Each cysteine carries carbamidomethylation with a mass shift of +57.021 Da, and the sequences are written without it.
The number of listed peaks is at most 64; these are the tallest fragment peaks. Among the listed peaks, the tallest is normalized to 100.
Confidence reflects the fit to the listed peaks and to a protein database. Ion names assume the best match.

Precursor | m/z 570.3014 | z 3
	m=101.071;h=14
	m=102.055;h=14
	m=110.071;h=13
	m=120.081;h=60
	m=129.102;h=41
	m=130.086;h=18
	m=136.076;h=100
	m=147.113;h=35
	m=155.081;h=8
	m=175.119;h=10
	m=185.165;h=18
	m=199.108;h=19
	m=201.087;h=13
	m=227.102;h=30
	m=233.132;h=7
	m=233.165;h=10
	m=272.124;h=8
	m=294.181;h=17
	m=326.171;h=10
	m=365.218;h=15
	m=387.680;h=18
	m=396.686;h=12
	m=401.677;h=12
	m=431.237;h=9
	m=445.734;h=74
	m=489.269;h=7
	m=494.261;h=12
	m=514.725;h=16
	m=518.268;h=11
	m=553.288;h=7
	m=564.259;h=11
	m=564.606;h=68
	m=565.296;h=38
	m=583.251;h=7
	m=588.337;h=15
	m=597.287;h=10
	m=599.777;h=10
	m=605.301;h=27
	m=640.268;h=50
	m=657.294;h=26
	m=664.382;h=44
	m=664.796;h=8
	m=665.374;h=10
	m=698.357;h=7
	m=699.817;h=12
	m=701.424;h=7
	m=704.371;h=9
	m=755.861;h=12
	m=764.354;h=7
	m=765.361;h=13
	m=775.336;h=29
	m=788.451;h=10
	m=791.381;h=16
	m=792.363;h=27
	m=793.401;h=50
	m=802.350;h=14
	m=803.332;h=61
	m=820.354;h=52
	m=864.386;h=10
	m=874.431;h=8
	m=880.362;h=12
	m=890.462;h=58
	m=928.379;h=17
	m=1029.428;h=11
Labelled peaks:
175.119 y1 +R
431.237 y5
518.268 y6 +S
605.301 y7 +S
704.371 y8 +V
201.087 b2 +EA
874.431 b8-18
494.261 b9-18^2
102.055 a1
136.076 imm. Y
Peptide call: EALTDAKYIVSSGGAAR [90%]
Modified residues: none
Theoretical neutral mass: 1707.8792 Da
Precursor error: +1.9 ppm
Explained intensity: 15%
Cleavages seen: 6 of 16
Measured neutral mass: 1707.882 Da
Stretches of unproven order: E1-A2, L3-I9, G13-A16
Further peaks fit a co-eluting peptide: QADREGYPEVAEAFK (3+), giving y1 147.113, y2 294.181, y3 365.218, y5 565.296, b6 657.294, b7 820.354, y8 890.462

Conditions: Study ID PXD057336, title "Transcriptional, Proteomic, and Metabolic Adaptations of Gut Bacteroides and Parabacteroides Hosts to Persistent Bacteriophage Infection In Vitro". Protease: trypsin. The peptide ions were fragmented by HCD; the mass spectrometer was Orbitrap Exploris 480.